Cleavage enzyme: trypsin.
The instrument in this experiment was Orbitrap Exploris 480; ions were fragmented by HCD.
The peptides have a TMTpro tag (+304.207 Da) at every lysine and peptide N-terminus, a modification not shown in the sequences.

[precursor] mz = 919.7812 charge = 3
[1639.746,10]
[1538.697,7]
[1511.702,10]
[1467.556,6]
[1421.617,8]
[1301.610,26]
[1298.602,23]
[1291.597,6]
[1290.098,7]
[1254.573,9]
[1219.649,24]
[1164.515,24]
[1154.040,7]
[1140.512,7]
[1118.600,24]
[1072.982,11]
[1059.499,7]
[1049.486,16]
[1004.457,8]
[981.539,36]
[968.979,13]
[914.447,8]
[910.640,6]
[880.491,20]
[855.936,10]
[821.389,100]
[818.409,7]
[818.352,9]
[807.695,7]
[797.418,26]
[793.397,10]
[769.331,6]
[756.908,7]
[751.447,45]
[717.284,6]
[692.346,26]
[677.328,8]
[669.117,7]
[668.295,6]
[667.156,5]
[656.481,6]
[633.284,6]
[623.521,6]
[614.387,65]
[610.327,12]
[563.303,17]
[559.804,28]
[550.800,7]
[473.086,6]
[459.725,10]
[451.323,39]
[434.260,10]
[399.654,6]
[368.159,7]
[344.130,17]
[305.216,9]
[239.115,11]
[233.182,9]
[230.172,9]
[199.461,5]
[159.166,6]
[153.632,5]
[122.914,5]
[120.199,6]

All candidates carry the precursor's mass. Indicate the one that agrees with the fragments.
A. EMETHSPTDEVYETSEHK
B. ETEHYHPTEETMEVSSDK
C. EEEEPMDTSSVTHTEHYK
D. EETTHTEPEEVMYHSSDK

Select C (EEEEPMDTSSVTHTEHYK). The number of matched b and y ions is 3 for A, 2 for B, 19 for C and 3 for D.

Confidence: 0.99
Peak labels: [(239.115, "internal-TH"), (305.216, "tag ion"), (344.130, "internal-PMD"), (368.159, "internal-HTE"), (434.260, "b1"), (451.323, "y1"), (550.800, "y6-H2O^2"), (559.804, "y6^2"), (563.303, "b2"), (610.327, "y7^2"), (614.387, "y2"), (692.346, "b3"), (751.447, "y3"), (793.397, "a4"), (797.418, "y11^2"), (821.389, "b4"), (880.491, "y4"), (968.979, "y14^2"), (981.539, "y5"), (1049.486, "b6"), (1118.600, "y6"), (1154.040, "y17-NH3^2"), (1164.515, "b7"), (1219.649, "y7"), (1421.617, "b10-H2O"), (1538.697, "b11"), (1639.746, "b12")]